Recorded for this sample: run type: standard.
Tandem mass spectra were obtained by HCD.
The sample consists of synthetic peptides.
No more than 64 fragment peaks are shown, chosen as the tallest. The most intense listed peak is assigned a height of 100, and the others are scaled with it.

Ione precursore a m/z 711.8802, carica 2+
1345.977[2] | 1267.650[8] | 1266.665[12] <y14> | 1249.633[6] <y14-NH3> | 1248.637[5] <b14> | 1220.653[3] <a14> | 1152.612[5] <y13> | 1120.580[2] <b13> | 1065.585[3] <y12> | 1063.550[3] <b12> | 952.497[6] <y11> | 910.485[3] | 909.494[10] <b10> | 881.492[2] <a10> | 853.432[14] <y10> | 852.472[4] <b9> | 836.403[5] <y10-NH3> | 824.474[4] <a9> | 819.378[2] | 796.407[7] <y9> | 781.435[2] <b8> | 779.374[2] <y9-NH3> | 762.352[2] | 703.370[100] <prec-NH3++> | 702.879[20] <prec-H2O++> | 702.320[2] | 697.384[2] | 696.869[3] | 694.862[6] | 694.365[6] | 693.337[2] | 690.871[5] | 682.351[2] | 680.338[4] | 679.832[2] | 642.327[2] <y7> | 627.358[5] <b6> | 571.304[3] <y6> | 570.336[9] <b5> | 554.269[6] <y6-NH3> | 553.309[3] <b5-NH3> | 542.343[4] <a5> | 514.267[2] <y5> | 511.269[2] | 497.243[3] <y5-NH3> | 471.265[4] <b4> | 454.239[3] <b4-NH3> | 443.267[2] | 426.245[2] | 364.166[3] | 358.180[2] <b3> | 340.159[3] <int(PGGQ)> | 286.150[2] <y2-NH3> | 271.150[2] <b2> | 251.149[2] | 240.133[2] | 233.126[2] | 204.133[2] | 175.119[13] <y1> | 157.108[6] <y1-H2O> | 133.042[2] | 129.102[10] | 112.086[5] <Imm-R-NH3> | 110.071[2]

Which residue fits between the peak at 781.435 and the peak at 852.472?
For a gap of 71.037, the match is alanine (A), with residue mass 71.037.

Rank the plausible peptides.
RNSLVGPGAGPGGQR (0.99)

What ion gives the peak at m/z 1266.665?
m/z 1266.665 is identified as y14, representing the last 14 residues (NSLVGPGAGPGGQR), charge 1+.

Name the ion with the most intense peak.
What appears at m/z 703.370 is prec-NH3++, namely the whole peptide after loss of ammonia.

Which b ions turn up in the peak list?
b2, b3, b4, b5, b6, b8, b9, b10, b12, b13 and b14.